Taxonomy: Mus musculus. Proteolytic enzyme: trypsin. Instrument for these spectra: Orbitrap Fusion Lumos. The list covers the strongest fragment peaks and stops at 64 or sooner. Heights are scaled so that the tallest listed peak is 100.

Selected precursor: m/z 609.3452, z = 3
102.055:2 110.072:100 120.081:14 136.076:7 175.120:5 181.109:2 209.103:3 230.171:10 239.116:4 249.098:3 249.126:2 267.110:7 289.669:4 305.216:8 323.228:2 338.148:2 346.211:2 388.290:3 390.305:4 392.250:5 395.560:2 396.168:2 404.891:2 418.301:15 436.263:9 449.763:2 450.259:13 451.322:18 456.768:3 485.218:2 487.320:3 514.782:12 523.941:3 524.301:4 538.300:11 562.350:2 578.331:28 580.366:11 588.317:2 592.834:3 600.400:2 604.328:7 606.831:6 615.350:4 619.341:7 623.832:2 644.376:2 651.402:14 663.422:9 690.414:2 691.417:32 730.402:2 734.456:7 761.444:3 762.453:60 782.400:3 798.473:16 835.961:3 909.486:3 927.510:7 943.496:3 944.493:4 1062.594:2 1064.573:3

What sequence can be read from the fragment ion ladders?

The precursor at m/z 609.3452, charge 3+, has a neutral mass of 1825.014 Da.

From a start of water plus a proton (19.018), the y ions read from the C-terminal end:
y1 451.322: +432.304 = K(+304.21)
y2 580.366: +129.044 = E
y3 651.402: +71.036 = A
y4 798.473: +147.071 = F
y5 927.510: +129.037 = E
y6 1064.573: +137.063 = H
Last y -> MH+ (whole peptide): 761.45 = a gap of unknown composition

From a start of one proton (1.007), the b ions read from the N-terminal end:
b1 418.301: +417.294 = L/I with the terminal +304.21
b2 578.331: +160.030 = C(+57.02)
b3 691.417: +113.086 = L/I
b4 762.453: +71.036 = A

Answer: the peptide is [+304.2071]-IC[+57.0215]LAHEFAEK[+304.2071], with calculated mass 1825.005 Da. The mass differences alone cannot distinguish L from I.

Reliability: very high
Identified fragments:
451.322 → y(1)+ +K[+304.2071]
580.366 → y(2)+ +E
651.402 → y(3)+ +A
798.473 → y(4)+ +F
927.510 → y(5)+ +E
1064.573 → y(6)+ +H
418.301 → b(1)+ +[+304.2071]-I
578.331 → b(2)+ +C[+57.0215]
691.417 → b(3)+ +L
762.453 → b(4)+ +A
450.259 → b(5)++ +H
514.782 → b(6)++ +E
588.317 → b(7)++ +F
623.832 → b(8)++ +A
562.350 → y(2)-H2O+
390.305 → a(1)+
663.422 → a(3)+
734.456 → a(4)+
181.109 → int(AH-CO)
209.103 → int(AH)
239.116 → int(HE-CO)
249.098 → int(HE-H2O)
267.110 → int(HE)
338.148 → int(AHE)
485.218 → int(AHEF)
102.055 → imm. E
110.072 → imm. H
120.081 → imm. F
305.216 → intact tag